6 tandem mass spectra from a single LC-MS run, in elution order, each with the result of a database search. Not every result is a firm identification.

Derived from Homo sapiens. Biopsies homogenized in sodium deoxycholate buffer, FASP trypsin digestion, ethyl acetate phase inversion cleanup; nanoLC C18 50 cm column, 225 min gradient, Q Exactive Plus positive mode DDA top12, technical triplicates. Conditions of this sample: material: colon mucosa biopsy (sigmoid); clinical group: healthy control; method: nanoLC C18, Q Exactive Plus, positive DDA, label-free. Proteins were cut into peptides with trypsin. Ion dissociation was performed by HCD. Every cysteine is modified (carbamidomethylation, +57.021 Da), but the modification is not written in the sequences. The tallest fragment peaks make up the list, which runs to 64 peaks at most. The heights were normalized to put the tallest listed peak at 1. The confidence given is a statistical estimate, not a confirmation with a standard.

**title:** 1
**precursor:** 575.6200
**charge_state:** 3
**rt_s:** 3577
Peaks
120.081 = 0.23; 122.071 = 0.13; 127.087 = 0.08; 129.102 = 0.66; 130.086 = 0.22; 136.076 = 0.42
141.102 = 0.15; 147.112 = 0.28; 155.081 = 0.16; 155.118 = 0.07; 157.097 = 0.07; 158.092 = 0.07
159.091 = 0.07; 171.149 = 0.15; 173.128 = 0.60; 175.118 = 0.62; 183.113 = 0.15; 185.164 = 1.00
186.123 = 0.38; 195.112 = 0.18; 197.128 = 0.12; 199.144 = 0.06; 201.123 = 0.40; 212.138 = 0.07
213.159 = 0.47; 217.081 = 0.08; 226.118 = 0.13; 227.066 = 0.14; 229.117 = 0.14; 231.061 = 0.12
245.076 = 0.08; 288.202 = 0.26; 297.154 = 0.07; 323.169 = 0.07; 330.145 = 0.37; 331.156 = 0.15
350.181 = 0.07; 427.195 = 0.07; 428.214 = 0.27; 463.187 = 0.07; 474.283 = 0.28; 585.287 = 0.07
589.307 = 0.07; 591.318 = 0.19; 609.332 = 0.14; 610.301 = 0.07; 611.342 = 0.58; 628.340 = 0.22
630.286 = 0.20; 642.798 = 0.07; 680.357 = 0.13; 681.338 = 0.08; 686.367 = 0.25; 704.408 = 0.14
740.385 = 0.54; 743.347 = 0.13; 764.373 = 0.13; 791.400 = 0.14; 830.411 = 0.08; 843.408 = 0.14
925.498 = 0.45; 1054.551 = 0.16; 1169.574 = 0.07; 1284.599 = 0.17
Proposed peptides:
#1 VLVEDDEGKEHWIR: 0.90
Annotated peaks:
* 175.12 = y1
* 288.20 = y2
* 474.28 = y3
* 611.34 = y4
* 740.39 = y5
* 925.50 = y7
* 1054.55 = y8
* 1169.57 = y9
* 585.29 = y9^2+
* 1284.60 = y10
* 642.80 = y10^2+
* 213.16 = b2
* 158.09 = y1-NH3
* 185.16 = a2
* 159.09 = imm W

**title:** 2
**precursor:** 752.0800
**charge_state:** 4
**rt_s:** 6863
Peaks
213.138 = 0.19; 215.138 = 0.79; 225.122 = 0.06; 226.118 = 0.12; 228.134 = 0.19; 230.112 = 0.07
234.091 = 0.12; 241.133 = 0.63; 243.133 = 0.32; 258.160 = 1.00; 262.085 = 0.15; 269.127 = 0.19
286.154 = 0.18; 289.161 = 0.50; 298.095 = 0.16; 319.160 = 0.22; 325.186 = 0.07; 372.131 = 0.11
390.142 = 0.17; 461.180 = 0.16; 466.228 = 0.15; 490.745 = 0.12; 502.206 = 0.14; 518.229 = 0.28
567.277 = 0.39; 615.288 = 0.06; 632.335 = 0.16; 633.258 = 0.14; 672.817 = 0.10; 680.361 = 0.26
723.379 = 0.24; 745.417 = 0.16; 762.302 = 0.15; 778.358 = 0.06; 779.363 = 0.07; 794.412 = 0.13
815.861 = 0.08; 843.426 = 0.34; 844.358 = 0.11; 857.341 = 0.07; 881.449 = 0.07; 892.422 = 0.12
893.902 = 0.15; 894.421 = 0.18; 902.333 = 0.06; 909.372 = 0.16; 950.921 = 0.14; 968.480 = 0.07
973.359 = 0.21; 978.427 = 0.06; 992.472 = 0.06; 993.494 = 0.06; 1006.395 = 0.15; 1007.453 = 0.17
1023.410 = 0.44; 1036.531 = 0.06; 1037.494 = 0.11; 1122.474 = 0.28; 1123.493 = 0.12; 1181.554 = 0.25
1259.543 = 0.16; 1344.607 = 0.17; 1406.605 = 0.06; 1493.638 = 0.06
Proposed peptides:
#1 WVCTQ(+0.98)AVCHGTCSIYGSGHYITFDGK: 0.60
#2 WVCTQAVCHGTCSIYGSGHYITFDGK with an M+1 precursor: 0.25
Annotated peaks under the best match:
* 319.16 = y3
* 466.23 = y4
* 567.28 = y5
* 680.36 = y6
* 843.43 = y7
* 490.75 = y8^2+
* 1037.49 = y9
* 1181.55 = y11
* 1344.61 = y12
* 672.82 = y12^2+
* 286.15 = b2
* 1006.40 = b8
* 844.36 = y15-NH3^2+
* 258.16 = a2

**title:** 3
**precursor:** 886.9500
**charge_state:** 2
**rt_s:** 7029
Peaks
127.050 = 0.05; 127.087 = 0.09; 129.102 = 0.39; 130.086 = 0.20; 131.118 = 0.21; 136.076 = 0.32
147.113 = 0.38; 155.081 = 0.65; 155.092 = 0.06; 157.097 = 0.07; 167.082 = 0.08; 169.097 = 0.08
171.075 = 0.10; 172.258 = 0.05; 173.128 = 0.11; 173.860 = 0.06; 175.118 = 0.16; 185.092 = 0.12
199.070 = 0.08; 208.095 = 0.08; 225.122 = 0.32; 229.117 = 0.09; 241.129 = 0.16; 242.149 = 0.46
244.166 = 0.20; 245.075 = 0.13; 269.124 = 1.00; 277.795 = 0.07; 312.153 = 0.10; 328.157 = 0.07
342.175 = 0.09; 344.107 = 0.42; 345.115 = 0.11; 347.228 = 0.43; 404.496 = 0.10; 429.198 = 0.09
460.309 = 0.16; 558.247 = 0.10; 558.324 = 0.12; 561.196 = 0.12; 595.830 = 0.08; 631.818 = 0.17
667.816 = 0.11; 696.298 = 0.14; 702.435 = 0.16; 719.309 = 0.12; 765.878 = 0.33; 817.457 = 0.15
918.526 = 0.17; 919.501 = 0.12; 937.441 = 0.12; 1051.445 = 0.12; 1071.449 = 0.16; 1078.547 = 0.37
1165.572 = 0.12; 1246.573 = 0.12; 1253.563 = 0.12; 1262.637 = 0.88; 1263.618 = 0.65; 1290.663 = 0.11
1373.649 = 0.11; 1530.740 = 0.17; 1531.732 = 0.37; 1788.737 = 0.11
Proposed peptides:
#1 IQPGNPSCTDLELSLK with an M+1 precursor: 0.90
Annotated peaks:
* 147.11 = y1
* 347.23 = y3
* 460.31 = y4
* 702.44 = y6
* 817.46 = y7
* 918.53 = y8
* 1078.55 = y9
* 1165.57 = y10
* 1262.64 = y11
* 631.82 = y11^2+
* 1530.74 = y14
* 765.88 = y14^2+
* 242.15 = b2
* 129.10 = y1-H2O
* 130.09 = y1-NH3
* 225.12 = b2-NH3
* 269.12 = int. PGN
* 561.20 = int. PSCTD
* 1531.73 = y14 M+1

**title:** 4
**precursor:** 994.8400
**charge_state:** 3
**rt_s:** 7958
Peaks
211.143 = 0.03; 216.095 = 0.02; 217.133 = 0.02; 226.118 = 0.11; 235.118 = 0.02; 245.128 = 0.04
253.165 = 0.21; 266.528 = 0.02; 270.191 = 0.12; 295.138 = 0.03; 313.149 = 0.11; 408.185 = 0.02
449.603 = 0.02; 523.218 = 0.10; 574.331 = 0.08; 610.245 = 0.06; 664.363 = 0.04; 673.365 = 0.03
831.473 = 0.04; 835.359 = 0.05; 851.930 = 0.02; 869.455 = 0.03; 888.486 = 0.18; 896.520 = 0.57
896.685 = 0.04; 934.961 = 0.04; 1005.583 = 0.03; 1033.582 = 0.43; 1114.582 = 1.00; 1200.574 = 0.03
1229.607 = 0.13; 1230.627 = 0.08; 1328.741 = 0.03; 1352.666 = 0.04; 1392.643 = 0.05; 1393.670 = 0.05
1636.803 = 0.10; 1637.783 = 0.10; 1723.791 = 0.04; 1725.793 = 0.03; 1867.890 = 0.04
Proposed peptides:
#1 IRPLTSLDHPQSPFYDPEGGSITQVAR with an M+1 precursor: 0.85
#2 IRPLTSLDHPQ(+0.98)SPFYDPEGGSITQVAR: 0.05
Annotated peaks under the best match:
* 574.33 = y5
* 831.47 = y8
* 888.49 = y9
* 1114.58 = y11
* 1229.61 = y12
* 1636.80 = y15
* 270.19 = b2
* 896.52 = b8
* 1033.58 = b9
* 673.37 = b12^2+
* 253.17 = b2-NH3
* 664.36 = b12-H2O^2+
* 1005.58 = a9
* 211.14 = int. PL
* 217.13 = int. PF-CO
* 226.12 = int. PQ
* 235.12 = int. HP
* 245.13 = int. PF
* 295.14 = int. PQS-H2O
* 313.15 = int. PQS
* 523.22 = int. PFYD

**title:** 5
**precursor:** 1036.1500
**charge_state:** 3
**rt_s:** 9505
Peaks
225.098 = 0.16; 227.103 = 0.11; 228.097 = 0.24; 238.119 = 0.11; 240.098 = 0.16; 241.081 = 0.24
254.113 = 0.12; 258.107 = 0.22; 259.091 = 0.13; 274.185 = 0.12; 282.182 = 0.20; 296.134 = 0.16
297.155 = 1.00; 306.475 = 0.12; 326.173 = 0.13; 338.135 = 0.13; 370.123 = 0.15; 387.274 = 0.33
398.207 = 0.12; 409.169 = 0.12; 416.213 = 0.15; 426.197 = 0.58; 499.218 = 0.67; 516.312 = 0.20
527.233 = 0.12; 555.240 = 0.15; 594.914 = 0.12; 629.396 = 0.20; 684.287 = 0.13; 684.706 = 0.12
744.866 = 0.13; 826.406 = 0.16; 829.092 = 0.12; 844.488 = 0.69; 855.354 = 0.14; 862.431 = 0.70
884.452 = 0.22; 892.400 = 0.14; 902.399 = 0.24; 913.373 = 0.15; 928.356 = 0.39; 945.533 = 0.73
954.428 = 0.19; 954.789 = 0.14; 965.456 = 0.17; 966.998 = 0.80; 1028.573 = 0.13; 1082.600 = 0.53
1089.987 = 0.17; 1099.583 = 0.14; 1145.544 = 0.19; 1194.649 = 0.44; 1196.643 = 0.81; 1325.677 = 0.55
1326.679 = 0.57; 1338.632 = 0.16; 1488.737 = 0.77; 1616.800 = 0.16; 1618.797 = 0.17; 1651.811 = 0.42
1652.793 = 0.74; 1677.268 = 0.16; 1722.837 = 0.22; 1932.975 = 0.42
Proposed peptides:
#1 SSAPAQEEEEDPLAYYENHTSQIEIVR with an M+1 precursor: 0.90
Annotated peaks:
* 274.19 = y2
* 387.27 = y3
* 516.31 = y4
* 629.40 = y5
* 844.49 = y7
* 945.53 = y8
* 1082.60 = y9
* 1196.64 = y10
* 1325.68 = y11
* 1488.74 = y12
* 744.87 = y12^2+
* 1651.81 = y13
* 826.41 = y13^2+
* 1722.84 = y14
* 1932.98 = y16
* 967.00 = y16^2+
* 228.10 = b3-H2O
* 282.18 = int. PLA
* 297.16 = int. PAQ
* 326.17 = int. DPL
* 426.20 = int. PAQE
* 555.24 = int. PAQEE
* 1326.68 = y11 M+1

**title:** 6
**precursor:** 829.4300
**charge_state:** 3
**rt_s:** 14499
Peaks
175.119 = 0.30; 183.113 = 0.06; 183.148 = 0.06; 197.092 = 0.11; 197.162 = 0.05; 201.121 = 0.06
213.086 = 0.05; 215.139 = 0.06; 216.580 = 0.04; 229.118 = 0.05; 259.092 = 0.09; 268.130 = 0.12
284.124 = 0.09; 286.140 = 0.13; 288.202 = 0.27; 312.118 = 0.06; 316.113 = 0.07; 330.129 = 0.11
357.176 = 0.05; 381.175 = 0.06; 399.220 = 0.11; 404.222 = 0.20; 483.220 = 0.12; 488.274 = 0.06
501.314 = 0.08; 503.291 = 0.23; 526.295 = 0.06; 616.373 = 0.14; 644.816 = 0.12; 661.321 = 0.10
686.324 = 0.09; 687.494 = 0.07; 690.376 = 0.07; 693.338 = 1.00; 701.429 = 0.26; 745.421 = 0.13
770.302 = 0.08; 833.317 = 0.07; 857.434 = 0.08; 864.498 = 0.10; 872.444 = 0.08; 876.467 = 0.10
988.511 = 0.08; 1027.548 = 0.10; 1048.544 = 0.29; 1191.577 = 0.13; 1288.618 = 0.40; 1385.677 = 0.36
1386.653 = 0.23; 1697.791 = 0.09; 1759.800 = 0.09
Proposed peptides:
#1 EEAVQFLLGLPPGEEMELVTQR with an M+1 precursor: 0.90
Annotated peaks:
* 175.12 = y1
* 404.22 = y3
* 503.29 = y4
* 616.37 = y5
* 745.42 = y6
* 876.47 = y7
* 1191.58 = y10
* 1288.62 = y11
* 644.82 = y11^2+
* 1385.68 = y12
* 693.34 = y12^2+
* 259.09 = b2
* 330.13 = b3
* 312.12 = b3-H2O
* 686.32 = b6-H2O
* 183.11 = int. VT-H2O
* 201.12 = int. VT
* 284.12 = int. PGE
* 316.11 = int. GEE
* 381.18 = int. PPGE